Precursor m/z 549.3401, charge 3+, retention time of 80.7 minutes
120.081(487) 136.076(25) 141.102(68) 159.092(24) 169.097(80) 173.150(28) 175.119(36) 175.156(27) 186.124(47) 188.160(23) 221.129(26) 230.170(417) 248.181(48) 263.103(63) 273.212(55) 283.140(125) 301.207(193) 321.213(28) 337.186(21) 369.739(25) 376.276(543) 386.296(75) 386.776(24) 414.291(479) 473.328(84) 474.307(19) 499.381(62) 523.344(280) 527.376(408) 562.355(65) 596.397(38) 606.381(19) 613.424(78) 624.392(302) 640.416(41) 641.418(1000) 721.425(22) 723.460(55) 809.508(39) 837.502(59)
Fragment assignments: 376.276 [y(1)], 523.344 [y(2)], 624.392 [y(3)], 723.460 [y(4)], 837.502 [y(5)], 301.207 [b(1)], 414.291 [b(2)], 527.376 [b(3)], 641.418 [b(4)], 809.508 [b(6)], 606.381 [y(3)-H2O], 273.212 [a(1)], 386.296 [a(2)], 499.381 [a(3)], 613.424 [a(4)], 141.102 [int PA-CO], 169.097 [int PA], 283.140 [int NPA], 120.081 [Imm-F], 230.170 [cleaved tag]
Call: [+229.1629]-ALINPANVTFK[+229.1629]
Confidence in the match: very strong, 99%
Competing matches: n/a
Modifications: a TMT 6/10/11-plex tag on the N-terminus and a TMT 6/10/11-plex tag on K11
Molecular formula: C71[13C]8H130N16[15N]2O19
Precursor error: +1.0 ppm
Cleavages seen: 9 of 10
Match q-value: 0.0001
Protein match: Acyl-protein thioesterase 1 (Lypla1, P97823)
Organism: Mus musculus
Observed mass: 1644.998 Da

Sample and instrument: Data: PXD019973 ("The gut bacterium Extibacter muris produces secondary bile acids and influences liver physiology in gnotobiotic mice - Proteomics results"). The sample is from Mus musculus. Sample details: material: liver. Protein digestion was performed with trypsin. Run on Q Exactive HF.